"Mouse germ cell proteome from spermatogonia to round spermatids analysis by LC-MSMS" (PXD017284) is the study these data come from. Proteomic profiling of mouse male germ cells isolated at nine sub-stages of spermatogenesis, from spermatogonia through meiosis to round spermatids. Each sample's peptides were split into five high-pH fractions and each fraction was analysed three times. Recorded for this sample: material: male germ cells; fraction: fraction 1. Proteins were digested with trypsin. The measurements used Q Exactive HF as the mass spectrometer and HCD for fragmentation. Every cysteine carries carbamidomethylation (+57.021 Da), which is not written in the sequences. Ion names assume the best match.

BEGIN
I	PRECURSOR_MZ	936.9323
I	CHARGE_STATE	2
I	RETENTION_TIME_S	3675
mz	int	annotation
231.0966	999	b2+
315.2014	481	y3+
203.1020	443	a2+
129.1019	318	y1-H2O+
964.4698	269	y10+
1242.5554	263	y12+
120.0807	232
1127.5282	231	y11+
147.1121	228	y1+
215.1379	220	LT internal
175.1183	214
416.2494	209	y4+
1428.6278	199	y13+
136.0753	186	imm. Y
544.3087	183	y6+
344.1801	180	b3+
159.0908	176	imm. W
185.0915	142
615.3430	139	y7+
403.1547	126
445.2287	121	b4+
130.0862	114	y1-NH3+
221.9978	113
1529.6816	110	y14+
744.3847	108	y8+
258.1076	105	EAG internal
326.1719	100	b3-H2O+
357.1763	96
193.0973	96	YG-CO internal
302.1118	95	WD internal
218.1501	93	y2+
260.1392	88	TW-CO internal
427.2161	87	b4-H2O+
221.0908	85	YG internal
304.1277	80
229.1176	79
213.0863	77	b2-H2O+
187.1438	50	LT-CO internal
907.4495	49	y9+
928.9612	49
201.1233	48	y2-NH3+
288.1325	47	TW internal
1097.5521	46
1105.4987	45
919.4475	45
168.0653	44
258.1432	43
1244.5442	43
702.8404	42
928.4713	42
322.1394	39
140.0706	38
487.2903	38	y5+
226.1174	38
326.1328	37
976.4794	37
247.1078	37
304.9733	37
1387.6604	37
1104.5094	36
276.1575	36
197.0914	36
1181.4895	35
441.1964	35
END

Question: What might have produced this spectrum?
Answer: TELTWDYGYEAGATPAK - 0.99